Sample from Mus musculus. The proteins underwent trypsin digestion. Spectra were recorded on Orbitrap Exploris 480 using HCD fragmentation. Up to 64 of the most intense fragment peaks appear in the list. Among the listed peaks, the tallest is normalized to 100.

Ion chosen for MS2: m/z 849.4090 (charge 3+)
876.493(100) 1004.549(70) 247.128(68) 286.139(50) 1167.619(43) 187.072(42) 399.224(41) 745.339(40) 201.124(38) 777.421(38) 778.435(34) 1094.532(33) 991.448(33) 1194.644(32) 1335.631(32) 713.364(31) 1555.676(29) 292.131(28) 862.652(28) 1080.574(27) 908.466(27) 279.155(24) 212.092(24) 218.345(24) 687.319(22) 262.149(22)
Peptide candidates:
1) GEVLIHQVQYQEMDSKADDLDL (prob. 0.90)
Chemical formula: C109H172N28O40S
Precursor error: +1.8 ppm
Protein's organism: Mus musculus
Peptide ends: one end was not made by the enzyme
Ions assigned: b2+ (187.072) | y2+ (247.128) | b3+ (286.139) | int(QY) (292.131) | b4+ (399.224) | b7+ (777.421) | b8+ (876.493) | y9+ (991.448) | b9+ (1004.549) | b10+ (1167.619)